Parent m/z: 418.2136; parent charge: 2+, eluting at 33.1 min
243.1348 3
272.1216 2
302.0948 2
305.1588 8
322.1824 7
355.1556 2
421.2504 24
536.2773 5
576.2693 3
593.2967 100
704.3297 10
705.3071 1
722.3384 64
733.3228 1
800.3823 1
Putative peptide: LEGDVFR, firm
Mods: none
Chemical formula: C37H58N10O12
Monoisotopic mass: 834.4236 Da
Precursor mass error: -13.1 ppm
Matched intensity: 97%
Backbone bonds with an ion: 5 of 6
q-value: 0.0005
Observed mass: 834.413 Da
Residues the ladder does not order: F6-R7
Peak identities:
ion	m/z
internal GDV	272.12
internal EGD	302.09
y2-NH3+	305.16
y2+	322.18
y3+	421.25
y4+	536.28
y5-NH3+	576.27
y5+	593.30
y6-H2O+	704.33
y6-NH3+	705.31
y6+	722.34

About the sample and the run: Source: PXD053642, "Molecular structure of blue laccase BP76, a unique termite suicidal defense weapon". The sample comes from Neocapritermes taracua. Experimental condition: material: purified blue laccase BP76 protein; extract: LysC and trypsin digest. Protease: trypsin. The mass spectrometer used for acquisition was timsTOF SCP.